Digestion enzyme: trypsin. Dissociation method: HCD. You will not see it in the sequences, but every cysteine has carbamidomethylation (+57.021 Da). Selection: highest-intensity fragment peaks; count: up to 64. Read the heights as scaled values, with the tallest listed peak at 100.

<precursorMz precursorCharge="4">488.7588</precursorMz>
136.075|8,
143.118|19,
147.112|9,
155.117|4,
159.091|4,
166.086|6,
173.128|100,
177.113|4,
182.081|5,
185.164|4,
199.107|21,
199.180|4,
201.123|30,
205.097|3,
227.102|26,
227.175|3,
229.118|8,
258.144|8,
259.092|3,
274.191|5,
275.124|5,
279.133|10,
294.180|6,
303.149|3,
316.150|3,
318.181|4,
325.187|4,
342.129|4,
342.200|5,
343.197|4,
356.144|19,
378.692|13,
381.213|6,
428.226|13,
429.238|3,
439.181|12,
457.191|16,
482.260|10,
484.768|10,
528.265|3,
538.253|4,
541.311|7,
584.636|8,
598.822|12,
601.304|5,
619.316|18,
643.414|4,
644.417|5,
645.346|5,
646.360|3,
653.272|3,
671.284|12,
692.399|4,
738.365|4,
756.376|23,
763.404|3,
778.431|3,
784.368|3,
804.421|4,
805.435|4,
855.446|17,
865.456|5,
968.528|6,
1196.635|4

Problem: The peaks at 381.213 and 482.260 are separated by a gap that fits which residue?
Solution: A gap of 101.047 fits threonine (T), residue mass 101.048.

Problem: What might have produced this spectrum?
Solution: {"SLPEETVDLIVHHTSFK": "very high"}

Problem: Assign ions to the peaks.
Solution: 147.112 y1, 173.128 a2, 199.107 PE-CO internal, 199.180 LI-CO internal, 201.123 b2, 227.102 PE internal, 227.175 LI internal, 229.118 DL internal, 259.092 EE internal, 275.124 HH internal, 294.180 y2, 316.150 TVD internal, 342.200 DLI internal, 356.144 PEE internal, 378.692 y6++, 381.213 y3, 428.226 y7++, 457.191 PEET internal, 482.260 y4, 484.768 y8++, 538.253 b5-H2O, 541.311 y9++, 584.636 y15+++, 598.822 y10++, 601.304 y5-H2O, 619.316 y5, 671.284 PEETVD internal, 738.365 b7-H2O, 756.376 b7, 763.404 y13++, 855.446 y7, 968.528 y8, 1196.635 b11

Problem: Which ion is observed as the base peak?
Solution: Peak m/z 173.128 -> a2: the first 2 residues (SL), charge 1+, minus CO.

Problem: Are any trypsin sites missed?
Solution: No.